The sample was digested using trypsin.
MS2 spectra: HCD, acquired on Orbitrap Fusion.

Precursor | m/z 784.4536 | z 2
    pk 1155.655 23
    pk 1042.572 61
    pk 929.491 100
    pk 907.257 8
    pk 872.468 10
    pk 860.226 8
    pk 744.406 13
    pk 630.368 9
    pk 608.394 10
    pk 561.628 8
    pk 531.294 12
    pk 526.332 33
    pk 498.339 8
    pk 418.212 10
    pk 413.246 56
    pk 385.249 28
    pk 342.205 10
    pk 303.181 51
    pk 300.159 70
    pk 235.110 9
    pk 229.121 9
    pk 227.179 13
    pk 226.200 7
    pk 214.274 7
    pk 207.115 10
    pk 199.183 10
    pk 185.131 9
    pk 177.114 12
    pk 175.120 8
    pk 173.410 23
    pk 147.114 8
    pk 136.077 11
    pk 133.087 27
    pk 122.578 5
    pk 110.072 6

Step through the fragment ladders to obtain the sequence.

The uncharged mass of the precursor at m/z 784.4536 (2+) is 1566.893 Da.

y ions, from the C-terminus, starting at water plus a proton (19.018):
y1 175.120: +156.102 = R
y2 303.181: +128.061 = Q
y3 418.212: +115.031 = D
y4 531.294: +113.082 = L/I
y5 630.368: +99.074 = V
y6 744.406: +114.038 = N
y7 872.468: +128.062 = Q
y8 929.491: +57.023 = G
y9 1042.572: +113.081 = L/I
y10 1155.655: +113.083 = L/I
Mass difference, last y ion to MH+: 412.24 = residues left unassigned

b ions read from the N-terminal end; the starting point is a proton (1.007):
b2 185.131: +184.124 = maybe A + L/I; order not shown
b3 300.159: +115.028 = D
b4 413.246: +113.087 = L/I
b5 526.332: +113.086 = L/I

Sequence with mass gaps: <184.124>DLLLGQNVLDQR. Each L may be isoleucine.

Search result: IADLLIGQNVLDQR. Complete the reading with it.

Gap 184.124 -> IA (184.121)
The peptide's calculated mass is 1566.873 Da.

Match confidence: 99%
Explained peaks: y8 at 929.49, b3 at 300.16, y9 at 1042.57, b4 at 413.25, y2 at 303.18, b5 at 526.33, a4 at 385.25, y10 at 1155.66, LL internal at 227.18, y6 at 744.41, y4 at 531.29, y3 at 418.21, DLL internal at 342.21, LL-CO internal at 199.18, y7 at 872.47, b2 at 185.13, DL internal at 229.12, y5 at 630.37, y1 at 175.12